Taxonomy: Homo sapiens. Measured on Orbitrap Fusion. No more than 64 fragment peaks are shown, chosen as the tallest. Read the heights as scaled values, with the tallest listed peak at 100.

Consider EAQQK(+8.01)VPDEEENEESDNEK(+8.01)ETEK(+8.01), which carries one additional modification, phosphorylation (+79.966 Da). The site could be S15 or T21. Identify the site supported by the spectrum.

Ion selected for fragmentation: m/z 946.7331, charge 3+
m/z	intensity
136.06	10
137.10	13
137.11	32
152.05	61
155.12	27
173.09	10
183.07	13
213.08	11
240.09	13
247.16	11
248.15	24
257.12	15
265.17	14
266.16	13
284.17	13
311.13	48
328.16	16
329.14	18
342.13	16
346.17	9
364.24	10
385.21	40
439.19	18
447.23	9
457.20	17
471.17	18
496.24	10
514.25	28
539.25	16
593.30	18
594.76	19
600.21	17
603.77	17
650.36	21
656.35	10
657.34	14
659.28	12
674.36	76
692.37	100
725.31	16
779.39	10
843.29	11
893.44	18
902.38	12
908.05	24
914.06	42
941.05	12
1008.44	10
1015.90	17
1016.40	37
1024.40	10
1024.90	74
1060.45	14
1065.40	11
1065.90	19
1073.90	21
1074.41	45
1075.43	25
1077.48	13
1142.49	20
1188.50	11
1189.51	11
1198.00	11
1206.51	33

site: S15 | peptide: EAQQK(+8.01)VPDEEENEES(+79.97)DNEK(+8.01)ETEK(+8.01). Looking at y3 at 385.21, y4 at 514.25 and y5 at 650.36, the match is with S15, not with T21.

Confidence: very strong
Matched peaks:
137.11  y1-H2O
155.12  y1
173.09  a2
183.07  b2-H2O
213.08  int(PD)
257.12  int(QQ)
265.17  int(QK(+8.01))
266.16  y2-H2O
284.17  y2
311.13  b3-H2O
328.16  int(AQQ)
329.14  b3
342.13  int(PDE)
364.24  int(QK(+8.01)V)
385.21  y3
439.19  b4-H2O
447.23  y7++
457.20  b4
471.17  int(PDEE)
496.24  y4-H2O
514.25  y4
539.25  y9-H3PO4++
593.30  b5
600.21  int(PDEEE)
603.77  y10-H3PO4++
650.36  y5
674.36  b6-H2O
692.37  b6
725.31  y12-H3PO4++
779.39  y6
893.44  y7
914.06  parent-H3PO4+++
941.05  parent-NH3+++
1024.90  y17-H3PO4++
1073.90  y17++
1074.41  y17++ iso1
1077.48  y9-H3PO4
1142.49  y19-H3PO4++